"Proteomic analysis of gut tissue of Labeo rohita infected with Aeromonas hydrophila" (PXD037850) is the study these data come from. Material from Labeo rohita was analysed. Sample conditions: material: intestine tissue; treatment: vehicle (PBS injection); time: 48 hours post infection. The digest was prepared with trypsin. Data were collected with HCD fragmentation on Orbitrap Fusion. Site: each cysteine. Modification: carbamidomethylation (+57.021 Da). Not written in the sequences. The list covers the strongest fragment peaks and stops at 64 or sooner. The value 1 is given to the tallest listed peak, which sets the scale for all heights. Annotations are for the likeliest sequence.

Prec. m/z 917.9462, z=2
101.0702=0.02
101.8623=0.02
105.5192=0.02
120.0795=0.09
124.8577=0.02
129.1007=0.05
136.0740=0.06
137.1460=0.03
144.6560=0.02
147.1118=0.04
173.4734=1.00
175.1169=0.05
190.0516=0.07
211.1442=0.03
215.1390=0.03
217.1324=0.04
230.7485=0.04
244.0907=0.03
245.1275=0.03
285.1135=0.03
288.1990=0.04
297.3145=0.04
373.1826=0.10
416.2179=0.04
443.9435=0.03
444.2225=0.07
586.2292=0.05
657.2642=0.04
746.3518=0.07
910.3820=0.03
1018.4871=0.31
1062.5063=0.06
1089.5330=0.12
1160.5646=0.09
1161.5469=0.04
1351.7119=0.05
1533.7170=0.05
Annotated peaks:
101.0702  imm. Q
120.0795  imm. F
175.1169  y1
190.0516  b1
288.1990  y2
373.1826  int. PFQ
444.2225  int. PFQA
746.3518  b6
1018.4871  y9
1089.5330  y10
1160.5646  y11
Top candidate: [Acetyl]-M[Oxidation]LPFQAAPGQFGDEIR (confidence 90%)
Precursor error: +3.2 ppm
Share of listed intensity explained: 34%
Cleavages seen: 6 of 15
Order not fixed by the main ion series: L2-Q5, P8-E14